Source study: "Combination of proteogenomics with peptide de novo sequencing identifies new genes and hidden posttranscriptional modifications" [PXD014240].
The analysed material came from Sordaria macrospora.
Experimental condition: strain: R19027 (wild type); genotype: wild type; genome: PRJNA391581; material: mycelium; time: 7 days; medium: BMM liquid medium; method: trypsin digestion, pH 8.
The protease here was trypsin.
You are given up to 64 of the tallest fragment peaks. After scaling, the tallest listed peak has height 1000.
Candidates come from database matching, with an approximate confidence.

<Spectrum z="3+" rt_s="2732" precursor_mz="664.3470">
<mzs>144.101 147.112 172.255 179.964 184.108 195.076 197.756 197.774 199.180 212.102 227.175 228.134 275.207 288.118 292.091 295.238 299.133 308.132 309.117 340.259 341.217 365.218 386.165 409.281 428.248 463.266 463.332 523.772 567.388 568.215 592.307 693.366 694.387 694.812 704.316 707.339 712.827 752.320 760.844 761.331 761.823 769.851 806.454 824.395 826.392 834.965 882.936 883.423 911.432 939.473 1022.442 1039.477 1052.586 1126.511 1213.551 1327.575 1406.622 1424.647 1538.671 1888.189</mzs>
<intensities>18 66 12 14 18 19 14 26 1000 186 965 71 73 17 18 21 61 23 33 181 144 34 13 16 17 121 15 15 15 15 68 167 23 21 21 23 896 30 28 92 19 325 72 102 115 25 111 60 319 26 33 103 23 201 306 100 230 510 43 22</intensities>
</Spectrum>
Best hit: ILILNPNSSQSMTEGMKK
Probability: 99%
Modified residues: none
Formula: C84H147N23O28S2
Theoretical neutral mass: 1990.0227 Da
Precursor mass error: -1.8 ppm
Intensity explained: 91%
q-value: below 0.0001
Observed mass: 1990.019 Da
Order taken from the database: G15-M16
Explained peaks: y1 147.112 | int NP-CO 184.108 | a2 199.180 | int NP 212.102 | b2 227.175 | int LN 228.134 | y2 275.207 | int TEG 288.118 | int PNS 299.133 | b3 340.259 | int ILN 341.217 | int PNSS 386.165 | y4 463.266 | b5 567.388 | y5 592.307 | y6 693.366 | y13-NH3(2+) 704.316 | y13(2+) 712.827 | y14-H2O(2+) 760.844 | y14-NH3(2+) 761.331 | y14(2+) 769.851 | y7 824.395 | y15(2+) 826.392 | y16(2+) 882.936 | y8 911.432 | y17(2+) 939.473 | y9 1039.477 | y10 1126.511 | y11 1213.551 | y12 1327.575 | y13-H2O 1406.622 | y13 1424.647 | y14 1538.671